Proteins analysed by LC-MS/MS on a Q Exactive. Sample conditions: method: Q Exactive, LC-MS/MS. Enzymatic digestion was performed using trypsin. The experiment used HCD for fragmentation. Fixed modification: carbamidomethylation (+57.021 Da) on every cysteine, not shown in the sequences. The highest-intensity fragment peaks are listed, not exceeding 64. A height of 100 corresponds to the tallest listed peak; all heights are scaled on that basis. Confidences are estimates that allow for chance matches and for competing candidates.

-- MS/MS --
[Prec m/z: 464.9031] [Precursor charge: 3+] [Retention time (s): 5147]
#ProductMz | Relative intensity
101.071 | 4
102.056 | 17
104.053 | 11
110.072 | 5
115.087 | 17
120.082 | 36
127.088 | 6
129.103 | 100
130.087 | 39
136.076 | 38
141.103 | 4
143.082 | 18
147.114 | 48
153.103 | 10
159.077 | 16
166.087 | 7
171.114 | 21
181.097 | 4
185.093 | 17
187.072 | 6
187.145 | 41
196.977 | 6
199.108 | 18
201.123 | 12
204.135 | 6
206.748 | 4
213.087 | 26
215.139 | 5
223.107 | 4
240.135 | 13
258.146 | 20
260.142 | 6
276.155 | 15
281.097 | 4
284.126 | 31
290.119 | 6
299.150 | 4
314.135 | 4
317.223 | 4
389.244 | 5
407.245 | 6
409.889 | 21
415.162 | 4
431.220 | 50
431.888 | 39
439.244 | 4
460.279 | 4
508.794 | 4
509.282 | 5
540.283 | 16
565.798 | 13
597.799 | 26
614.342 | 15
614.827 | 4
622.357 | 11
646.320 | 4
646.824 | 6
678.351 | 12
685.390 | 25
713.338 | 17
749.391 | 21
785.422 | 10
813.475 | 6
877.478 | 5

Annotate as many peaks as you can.
147.114  y1+
276.155  y2+
389.244  y3+
460.279  y4+
678.351  y6+
749.391  y7+
877.478  y8+
439.244  y8++
540.283  y10++
597.799  y11++
646.320  y12++
431.220  y12+++
199.108  b2+
314.135  b3+
129.103  y1-H2O+
130.087  y1-NH3+
258.146  y2-H2O+
685.390  y7-CH4SO+
407.245  y8-CH4SO++
565.798  y11-CH4SO++
181.097  b2-H2O+
171.114  a2+
284.126  int PDA
290.119  int AAM(ox)
415.162  int PDAM
102.056  imm E
104.053  imm M
646.824  y12++ iso1

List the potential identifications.
- TPDAMKAAM(ox)ALEK (high, 99%)